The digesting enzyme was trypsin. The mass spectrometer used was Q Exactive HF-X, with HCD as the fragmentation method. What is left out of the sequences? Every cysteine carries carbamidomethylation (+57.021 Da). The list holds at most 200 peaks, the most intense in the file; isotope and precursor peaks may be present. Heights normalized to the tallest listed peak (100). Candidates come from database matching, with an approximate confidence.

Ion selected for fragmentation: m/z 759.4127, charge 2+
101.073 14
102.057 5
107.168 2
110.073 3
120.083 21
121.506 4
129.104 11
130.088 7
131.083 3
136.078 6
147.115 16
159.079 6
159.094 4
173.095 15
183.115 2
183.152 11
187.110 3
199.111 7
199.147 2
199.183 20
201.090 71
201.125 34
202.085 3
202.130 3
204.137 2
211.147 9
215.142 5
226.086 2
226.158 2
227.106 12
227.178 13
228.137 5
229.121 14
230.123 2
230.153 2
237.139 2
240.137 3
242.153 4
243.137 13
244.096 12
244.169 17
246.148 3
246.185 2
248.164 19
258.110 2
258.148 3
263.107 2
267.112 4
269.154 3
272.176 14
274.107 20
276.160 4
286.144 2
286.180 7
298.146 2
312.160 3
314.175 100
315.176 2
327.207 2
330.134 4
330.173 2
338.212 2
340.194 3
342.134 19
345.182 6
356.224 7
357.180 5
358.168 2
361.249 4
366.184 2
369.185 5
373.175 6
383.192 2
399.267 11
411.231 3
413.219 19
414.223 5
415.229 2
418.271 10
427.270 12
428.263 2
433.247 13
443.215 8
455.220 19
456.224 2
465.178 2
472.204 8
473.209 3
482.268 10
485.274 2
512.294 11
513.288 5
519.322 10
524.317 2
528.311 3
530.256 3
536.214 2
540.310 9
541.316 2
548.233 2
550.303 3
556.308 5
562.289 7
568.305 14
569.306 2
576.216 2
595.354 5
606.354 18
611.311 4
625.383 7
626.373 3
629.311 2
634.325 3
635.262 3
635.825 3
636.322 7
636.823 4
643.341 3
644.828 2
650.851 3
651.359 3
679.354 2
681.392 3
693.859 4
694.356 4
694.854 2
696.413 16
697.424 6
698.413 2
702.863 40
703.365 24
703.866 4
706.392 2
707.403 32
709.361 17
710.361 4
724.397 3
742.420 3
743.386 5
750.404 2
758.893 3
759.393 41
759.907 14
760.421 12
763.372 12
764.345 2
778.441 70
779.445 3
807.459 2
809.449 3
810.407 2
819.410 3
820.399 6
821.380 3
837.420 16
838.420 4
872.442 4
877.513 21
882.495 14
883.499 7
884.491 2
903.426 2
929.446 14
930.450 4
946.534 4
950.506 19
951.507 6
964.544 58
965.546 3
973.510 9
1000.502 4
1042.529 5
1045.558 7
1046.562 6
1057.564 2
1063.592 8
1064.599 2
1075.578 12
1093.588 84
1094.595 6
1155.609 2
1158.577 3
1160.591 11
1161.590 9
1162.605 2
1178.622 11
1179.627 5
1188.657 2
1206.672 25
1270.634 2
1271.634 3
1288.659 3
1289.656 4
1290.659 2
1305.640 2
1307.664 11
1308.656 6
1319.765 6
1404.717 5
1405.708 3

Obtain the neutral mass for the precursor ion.
1516.811 Da, the result of (m/z minus 1.00728) times 2.

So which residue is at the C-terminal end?
Lysine, K.

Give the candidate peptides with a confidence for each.
IPEDLLQFEGQTK
Match confidence: 0.90

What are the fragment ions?
m/z 101.07: Imm-Q
m/z 102.06: Imm-E
m/z 120.08: Imm-F
m/z 129.10: y1-H2O+
m/z 130.09: y1-NH3+
m/z 147.12: y1+
m/z 183.15: a2+
m/z 211.15: b2+
m/z 230.15: y2-H2O+
m/z 248.16: y2+
m/z 340.19: b3+
m/z 342.13: internal-PED
m/z 358.17: internal-EDL
m/z 433.25: y4+
m/z 455.22: b4+
m/z 456.22: b4+ isotope
m/z 540.31: a5+
m/z 541.32: a5+ isotope
m/z 562.29: y5+
m/z 568.31: b5+
m/z 569.31: b5+ isotope
m/z 681.39: b6+
m/z 693.86: y12-H2O++
m/z 694.36: y12-NH3++
m/z 694.85: y12-NH3++ isotope
m/z 702.86: y12++
m/z 703.37: y12++ isotope
m/z 703.87: y12++ 2nd isotope
m/z 709.36: y6+
m/z 710.36: y6+ isotope
m/z 750.40: precursor-H2O++
m/z 809.45: b7+
m/z 819.41: y7-H2O+
m/z 820.40: y7-NH3+
m/z 837.42: y7+
m/z 838.42: y7+ isotope
m/z 950.51: y8+
m/z 951.51: y8+ isotope
m/z 1063.59: y9+
m/z 1064.60: y9+ isotope
m/z 1178.62: y10+
m/z 1179.63: y10+ isotope
m/z 1289.66: y11-H2O+
m/z 1290.66: y11-H2O+ isotope
m/z 1307.66: y11+
m/z 1404.72: y12+
Probably mixed in: DLQDYWAIVHEK, 2+, precursor 758.89. Ions: b2+ 229.12, y2+ 276.16, b3+ 357.18, y3+ 413.22, y6+ 696.41, y7+ 882.50, y8+ 1045.56, y9+ 1160.59